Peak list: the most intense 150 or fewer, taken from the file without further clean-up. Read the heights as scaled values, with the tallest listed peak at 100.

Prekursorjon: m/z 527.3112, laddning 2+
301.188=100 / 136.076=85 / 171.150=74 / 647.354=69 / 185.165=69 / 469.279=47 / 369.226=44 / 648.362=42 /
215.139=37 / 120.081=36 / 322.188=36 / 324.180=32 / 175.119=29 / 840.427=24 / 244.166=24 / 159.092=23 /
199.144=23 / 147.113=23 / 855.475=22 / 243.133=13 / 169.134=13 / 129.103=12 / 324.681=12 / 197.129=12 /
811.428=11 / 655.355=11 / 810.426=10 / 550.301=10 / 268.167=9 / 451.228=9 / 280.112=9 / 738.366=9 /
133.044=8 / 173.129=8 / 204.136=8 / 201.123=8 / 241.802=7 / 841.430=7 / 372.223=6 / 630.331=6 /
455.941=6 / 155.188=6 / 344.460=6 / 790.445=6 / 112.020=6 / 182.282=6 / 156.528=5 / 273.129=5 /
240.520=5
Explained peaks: [(147.113, "y1"), (204.136, "y2"), (301.188, "y3"), (372.223, "y4"), (469.279, "y5"), (655.355, "y6"), (855.475, "y8"), (199.144, "b2"), (129.103, "y1-H2O"), (268.167, "b3-H2O"), (171.150, "a2"), (159.092, "immonium W")]
Likeliest peptide: VVSLWPAPGK
P(correct): 99%
Theoretical neutral mass: 1052.6019 Da
Matched intensity: 33%
Bonds covered: 7 of 9
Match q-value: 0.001
Protein match: Glycerophosphocholine cholinephosphodiesterase ENPP6 (ENPP6, Q6UWR7)
Position in protein: 273-282
Species: Homo sapiens
Observed mass: 1052.608 Da
Specificity: one end was not made by the enzyme
Stretches of unproven order: S3-L4

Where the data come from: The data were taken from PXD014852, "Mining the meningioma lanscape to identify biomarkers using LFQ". Organism of origin: Homo sapiens. The sample: material: brain tumor tissue; clinical group: meningioma. Peptides were produced with trypsin as the protease. The instrument in this experiment was Q Exactive; ions were fragmented by HCD.